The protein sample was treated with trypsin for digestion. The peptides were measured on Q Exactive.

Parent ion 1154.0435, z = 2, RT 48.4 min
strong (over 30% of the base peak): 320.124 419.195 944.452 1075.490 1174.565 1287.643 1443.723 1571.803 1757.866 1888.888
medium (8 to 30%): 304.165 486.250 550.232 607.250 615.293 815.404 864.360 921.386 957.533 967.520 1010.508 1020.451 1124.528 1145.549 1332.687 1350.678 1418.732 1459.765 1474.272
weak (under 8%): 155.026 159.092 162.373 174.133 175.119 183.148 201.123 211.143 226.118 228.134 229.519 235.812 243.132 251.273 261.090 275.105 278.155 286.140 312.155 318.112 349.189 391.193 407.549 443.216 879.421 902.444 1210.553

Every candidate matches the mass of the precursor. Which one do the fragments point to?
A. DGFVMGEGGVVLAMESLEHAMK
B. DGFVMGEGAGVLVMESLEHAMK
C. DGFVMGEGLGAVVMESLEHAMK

Candidate B, DGFVMGEGAGVLVMESLEHAMK.

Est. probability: 0.99
Assigned peaks:
1757.87  y17
1571.80  y15
1443.72  y13
1287.64  y11
320.12  b3
1075.49  y9
1888.89  y18
419.20  b4
1174.57  y10
944.45  y8
1145.55  p-NH3^2
486.25  y4
921.39  b10
864.36  b9
815.40  y7
304.17  GFV internal
607.25  b6
550.23  b5
615.29  y5
1020.45  b11
879.42  y17^2
318.11  MGE internal
201.12  SL internal
278.16  y2
349.19  y3
261.09  ME internal
228.13  AGV internal